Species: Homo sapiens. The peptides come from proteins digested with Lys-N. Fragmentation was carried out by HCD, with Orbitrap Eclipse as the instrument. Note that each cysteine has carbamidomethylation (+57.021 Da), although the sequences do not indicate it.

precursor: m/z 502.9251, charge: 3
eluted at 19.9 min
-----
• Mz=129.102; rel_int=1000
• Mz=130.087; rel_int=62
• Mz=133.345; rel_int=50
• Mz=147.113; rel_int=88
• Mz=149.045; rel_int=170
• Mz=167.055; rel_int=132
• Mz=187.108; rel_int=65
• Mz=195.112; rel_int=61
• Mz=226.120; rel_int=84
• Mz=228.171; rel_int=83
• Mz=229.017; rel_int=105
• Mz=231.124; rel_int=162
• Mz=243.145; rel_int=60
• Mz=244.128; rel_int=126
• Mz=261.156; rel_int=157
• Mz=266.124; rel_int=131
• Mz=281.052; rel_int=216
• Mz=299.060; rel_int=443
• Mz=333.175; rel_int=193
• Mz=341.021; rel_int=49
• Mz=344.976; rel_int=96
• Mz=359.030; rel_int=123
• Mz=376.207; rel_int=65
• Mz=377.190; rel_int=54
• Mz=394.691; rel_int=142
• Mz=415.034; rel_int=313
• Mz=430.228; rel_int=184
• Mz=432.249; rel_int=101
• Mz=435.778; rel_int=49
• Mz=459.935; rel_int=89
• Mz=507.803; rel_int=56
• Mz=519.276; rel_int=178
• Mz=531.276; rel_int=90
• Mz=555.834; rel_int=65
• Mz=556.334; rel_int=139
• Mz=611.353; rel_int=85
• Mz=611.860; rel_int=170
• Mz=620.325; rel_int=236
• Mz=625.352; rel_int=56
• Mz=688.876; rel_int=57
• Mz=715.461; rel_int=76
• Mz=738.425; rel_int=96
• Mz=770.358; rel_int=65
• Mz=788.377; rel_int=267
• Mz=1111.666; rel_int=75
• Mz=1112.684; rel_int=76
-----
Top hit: KKETEGDVTSVKDA
Conf.: 0.90
Modified residues: none; Formula: C62H107N17O26; Calculated monoisotopic mass: 1505.7573 Da; Error: -2.5 ppm; Intensity explained: 37%; Source protein: T-complex protein 1 subunit theta (CCT8, P50990); Position in protein: 224-237; Neutral mass: 1505.753 Da
Fragment annotation: b2 2+ = 129.102; y3 = 333.175; b7 2+ = 394.691; SVKD internal = 430.228; y4 = 432.249; y5 = 519.276; y6 = 620.325; b7-H2O = 770.358; b7 = 788.377